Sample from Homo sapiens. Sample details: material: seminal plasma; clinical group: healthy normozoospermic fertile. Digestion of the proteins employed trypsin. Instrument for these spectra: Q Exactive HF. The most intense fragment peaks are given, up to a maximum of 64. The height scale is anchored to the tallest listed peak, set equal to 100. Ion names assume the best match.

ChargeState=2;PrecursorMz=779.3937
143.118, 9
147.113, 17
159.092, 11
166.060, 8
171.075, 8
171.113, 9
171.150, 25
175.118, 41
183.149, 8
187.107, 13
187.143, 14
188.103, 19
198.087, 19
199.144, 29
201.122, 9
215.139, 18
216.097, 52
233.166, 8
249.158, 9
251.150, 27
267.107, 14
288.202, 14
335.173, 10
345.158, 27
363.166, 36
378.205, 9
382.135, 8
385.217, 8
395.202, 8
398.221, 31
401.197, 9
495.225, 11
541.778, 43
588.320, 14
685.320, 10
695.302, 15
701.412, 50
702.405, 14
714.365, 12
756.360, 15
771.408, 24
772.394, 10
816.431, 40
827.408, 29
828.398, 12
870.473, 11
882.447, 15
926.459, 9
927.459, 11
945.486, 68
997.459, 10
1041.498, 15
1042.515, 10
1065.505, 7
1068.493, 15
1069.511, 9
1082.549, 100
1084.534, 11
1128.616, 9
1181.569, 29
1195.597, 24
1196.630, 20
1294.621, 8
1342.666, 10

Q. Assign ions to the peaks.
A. immonium W (159.092), y1 (175.118), a2 (188.103), b2-H2O (198.087), b2 (216.097), IH internal (251.150), HE internal (267.107), y2 (288.202), a3 (335.173), b3-H2O (345.158), b3 (363.166), HED internal (382.135), y3-NH3 (385.217), FIH internal (398.221), y8(2+) (541.778), y4 (588.320), y5 (701.412), y6 (816.431), y7-H2O (927.459), y7 (945.486), y8-NH3 (1065.505), y8 (1082.549), y10 (1342.666)

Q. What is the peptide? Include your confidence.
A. NTFIHEDIWNIR
Match probability: 99%

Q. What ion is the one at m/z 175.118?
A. You are looking at y1 at m/z 175.118, which corresponds to the last residue (R), charge 1+.

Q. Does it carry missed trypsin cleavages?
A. None present.

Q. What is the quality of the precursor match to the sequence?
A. The calculated m/z is 779.3941, so the error is -0.5 ppm.